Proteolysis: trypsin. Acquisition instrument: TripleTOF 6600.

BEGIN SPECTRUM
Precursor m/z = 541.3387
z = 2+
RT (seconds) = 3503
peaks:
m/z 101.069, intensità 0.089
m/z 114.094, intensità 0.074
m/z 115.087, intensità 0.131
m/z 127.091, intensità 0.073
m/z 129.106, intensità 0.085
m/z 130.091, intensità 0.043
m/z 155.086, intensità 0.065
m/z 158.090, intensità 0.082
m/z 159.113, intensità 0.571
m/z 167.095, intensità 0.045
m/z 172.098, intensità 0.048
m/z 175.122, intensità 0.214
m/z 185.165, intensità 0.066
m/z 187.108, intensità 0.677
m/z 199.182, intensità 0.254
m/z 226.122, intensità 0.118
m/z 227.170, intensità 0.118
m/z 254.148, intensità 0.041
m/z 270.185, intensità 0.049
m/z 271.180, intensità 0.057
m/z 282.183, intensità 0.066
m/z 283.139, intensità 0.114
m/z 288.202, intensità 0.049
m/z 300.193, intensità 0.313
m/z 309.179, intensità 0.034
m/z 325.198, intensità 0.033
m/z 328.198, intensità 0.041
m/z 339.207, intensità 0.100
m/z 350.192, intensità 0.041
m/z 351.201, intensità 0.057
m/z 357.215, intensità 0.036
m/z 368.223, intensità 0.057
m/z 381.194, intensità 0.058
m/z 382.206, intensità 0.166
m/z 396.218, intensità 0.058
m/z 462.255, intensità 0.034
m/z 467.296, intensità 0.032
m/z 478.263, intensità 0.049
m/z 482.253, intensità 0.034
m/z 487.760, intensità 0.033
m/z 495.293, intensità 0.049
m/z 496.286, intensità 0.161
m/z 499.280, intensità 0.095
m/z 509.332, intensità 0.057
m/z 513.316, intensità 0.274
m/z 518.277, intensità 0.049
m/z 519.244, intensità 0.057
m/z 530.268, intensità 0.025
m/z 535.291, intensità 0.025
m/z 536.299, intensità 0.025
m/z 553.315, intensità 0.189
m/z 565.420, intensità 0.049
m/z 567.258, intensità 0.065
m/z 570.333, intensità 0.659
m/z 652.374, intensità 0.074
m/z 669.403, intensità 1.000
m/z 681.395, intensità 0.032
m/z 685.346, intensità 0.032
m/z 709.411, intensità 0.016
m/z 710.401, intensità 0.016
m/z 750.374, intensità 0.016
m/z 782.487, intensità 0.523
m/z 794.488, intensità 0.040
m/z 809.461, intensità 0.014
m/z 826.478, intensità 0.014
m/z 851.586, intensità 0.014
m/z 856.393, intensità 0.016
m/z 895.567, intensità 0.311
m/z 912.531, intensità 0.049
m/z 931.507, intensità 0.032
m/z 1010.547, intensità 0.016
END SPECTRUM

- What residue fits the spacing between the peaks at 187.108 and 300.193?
  Delta = 113.085; match: leucine or isoleucine (L/I) (residue mass 113.084).

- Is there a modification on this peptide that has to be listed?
  Modifications to report: none.

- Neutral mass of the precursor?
  1080.663 Da [(m/z − 1.00728) × 2].

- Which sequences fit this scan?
  SVIIVGPQLR
Match confidence: 99%

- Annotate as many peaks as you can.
  m/z 158.090: y1-NH3
m/z 159.113: a2
m/z 175.122: y1
m/z 187.108: b2
m/z 254.148: int(VGP)
m/z 271.180: y2-NH3
m/z 282.183: b3-H2O
m/z 283.139: int(GPQ)
m/z 288.202: y2
m/z 300.193: b3
m/z 382.206: int(VGPQ)
m/z 496.286: y4-NH3
m/z 513.316: y4
m/z 553.315: y5-NH3
m/z 570.333: y5
m/z 652.374: y6-NH3
m/z 669.403: y6
m/z 782.487: y7
m/z 794.488: b8
m/z 895.567: y8